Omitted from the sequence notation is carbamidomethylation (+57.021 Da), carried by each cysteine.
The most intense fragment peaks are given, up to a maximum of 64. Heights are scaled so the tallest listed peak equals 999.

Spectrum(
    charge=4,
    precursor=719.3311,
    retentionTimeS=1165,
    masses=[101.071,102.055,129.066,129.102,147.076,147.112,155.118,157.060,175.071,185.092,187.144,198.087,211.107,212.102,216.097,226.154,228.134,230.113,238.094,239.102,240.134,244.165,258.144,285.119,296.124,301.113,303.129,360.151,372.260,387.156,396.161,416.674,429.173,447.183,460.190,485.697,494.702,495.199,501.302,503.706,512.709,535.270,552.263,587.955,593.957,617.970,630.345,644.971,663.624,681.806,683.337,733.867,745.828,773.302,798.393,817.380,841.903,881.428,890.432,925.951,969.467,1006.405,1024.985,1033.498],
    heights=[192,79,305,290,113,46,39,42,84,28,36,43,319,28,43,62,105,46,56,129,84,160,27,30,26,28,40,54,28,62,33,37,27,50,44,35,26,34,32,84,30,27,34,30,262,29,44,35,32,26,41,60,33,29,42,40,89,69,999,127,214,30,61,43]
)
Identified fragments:
  147.11 y1 +K
  535.27 y5
  733.87 y14++
  798.39 y15++ +E
  841.90 y16++ +S
  890.43 y17++ +P
  593.96 y17+++
  925.95 y18++ +A
  969.47 y19++ +S
  1033.50 y20++ +Q
  175.07 b2 +SS
  303.13 b3 +Q
  360.15 b4 +G
  447.18 b5 +S
  129.10 y1-H2O
  258.14 y2-H2O
  881.43 y17-H2O++
  1024.99 y20-NH3++
  157.06 b2-H2O
  285.12 b3-H2O
  429.17 b5-H2O
  1006.41 b11-H2O
  147.08 a2
  185.09 PS internal
  198.09 SQ-H2O internal
  212.10 TQ-H2O internal
  216.10 SQ internal
  230.11 TQ internal
  101.07 imm Q
  102.06 imm E
Ranking:
#1 SSQGSSSSTQSAPSETASASKEKETSAEK (prob. 0.99)
Mods: none
Molecular formula: C112H188N34O54
Error: -2.0 ppm
Intensity explained: 60%
Protein: MYND-type zinc finger-containing chromatin reader ZMYND8 (ZMYND8, Q9ULU4)
Neutral mass: 2873.295 Da

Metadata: Organism: Homo sapiens. Conditions of this sample: method: strong cation exchange fractionation; extract: strong cation exchange peptide fraction; fraction: SCX fraction 3. Peptides were produced with trypsin as the protease. Fragmentation used: HCD.